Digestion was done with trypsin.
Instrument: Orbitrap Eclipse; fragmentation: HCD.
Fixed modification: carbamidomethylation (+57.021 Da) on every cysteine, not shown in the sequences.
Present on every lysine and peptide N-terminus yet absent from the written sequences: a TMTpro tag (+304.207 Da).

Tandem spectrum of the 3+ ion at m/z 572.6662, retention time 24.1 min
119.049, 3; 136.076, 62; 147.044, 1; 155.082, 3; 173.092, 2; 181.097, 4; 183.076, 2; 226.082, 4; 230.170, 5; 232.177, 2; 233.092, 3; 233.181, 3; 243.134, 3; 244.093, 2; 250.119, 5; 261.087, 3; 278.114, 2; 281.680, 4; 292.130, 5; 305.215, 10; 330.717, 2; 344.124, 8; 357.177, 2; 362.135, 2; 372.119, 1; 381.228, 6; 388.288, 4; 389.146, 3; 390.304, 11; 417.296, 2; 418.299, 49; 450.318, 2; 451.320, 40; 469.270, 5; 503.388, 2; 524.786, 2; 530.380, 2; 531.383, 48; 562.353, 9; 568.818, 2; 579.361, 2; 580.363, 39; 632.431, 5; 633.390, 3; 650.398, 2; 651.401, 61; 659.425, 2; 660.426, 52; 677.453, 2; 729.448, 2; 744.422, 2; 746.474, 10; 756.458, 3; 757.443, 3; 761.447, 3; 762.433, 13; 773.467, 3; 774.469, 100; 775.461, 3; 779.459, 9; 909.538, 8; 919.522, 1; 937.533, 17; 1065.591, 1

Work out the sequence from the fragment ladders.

The neutral mass of the precursor (m/z 572.6662, 3+) is 1714.977 Da.

y ions read from the C-terminal end; the starting point is water plus a proton (19.018):
y1 451.320: +432.302 = K(+304.21)
y2 580.363: +129.043 = E
y3 651.401: +71.038 = A
y4 779.459: +128.058 = Q
MH+ - last y ion: 936.53 = an open gap

The b series goes from the N-terminus, and its starting value is a proton (1.007):
b1 418.299: +417.292 = L/I with the terminal +304.21
b2 531.383: +113.084 = L/I
b3 660.426: +129.043 = E
b4 774.469: +114.043 = N
b5 937.533: +163.064 = Y
b6 1065.591: +128.058 = Q
(MH+ - H2O) less the final b ion: 632.38 = an open gap

Result: ILENYQAEK, 1714.975 Da (calculated). The steps do not tell L from I, so the letters chosen there are not shown by the ladders.

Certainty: confident
Ions assigned: 774.47 [b4+] | 136.08 [immonium Y] | 651.40 [y3+] | 660.43 [b3+] | 418.30 [b1+] | 531.38 [b2+] | 451.32 [y1+] | 580.36 [y2+] | 937.53 [b5+] | 762.43 [y4-NH3+] | 390.30 [a1+] | 746.47 [a4+] | 305.22 [tag ion] | 779.46 [y4+] | 562.35 [y2-H2O+] | 909.54 [a5+] | 381.23 [y4-H2O++] | 292.13 [internal-YQ] | 632.43 [a3+] | 250.12 [internal-NY-CO] | 281.68 [y2-H2O++] | 226.08 [internal-EN-H2O] | 757.44 [b4-NH3+] | 756.46 [b4-H2O+] | 243.13 [internal-LE] | 633.39 [y3-H2O+] | 761.45 [y4-H2O+] | 278.11 [internal-NY] | 244.09 [internal-EN] | 503.39 [a2+] | 357.18 [internal-LEN] | 1065.59 [b6+] | 919.52 [b5-H2O+]